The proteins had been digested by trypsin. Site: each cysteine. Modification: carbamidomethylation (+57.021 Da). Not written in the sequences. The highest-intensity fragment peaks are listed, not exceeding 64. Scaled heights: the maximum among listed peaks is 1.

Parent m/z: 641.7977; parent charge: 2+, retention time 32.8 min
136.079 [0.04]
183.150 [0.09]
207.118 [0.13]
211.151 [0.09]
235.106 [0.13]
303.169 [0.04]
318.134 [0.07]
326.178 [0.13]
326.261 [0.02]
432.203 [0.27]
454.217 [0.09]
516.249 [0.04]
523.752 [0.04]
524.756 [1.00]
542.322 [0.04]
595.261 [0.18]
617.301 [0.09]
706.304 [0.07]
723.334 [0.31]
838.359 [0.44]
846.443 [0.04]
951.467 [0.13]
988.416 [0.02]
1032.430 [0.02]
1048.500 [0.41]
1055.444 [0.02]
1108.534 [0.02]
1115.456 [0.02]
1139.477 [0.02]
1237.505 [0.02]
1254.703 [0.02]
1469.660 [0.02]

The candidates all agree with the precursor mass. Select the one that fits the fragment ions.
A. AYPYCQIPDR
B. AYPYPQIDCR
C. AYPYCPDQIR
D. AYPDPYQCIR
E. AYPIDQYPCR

Option E. In terms of matched b and y ions, the counts are 4 for A, 4 for B, 4 for C, 4 for D and 8 for E.

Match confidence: almost certain
Assignments:
immonium Y: 136.079
a2: 207.118
b2: 235.106
y2-17: 318.134
PID internal: 326.178
y3: 432.203
y8-17^2: 516.249
y8^2: 524.756
y4: 595.261
PIDQY internal: 617.301
y5-17: 706.304
y5: 723.334
y6: 838.359
y7: 951.467
y8: 1048.500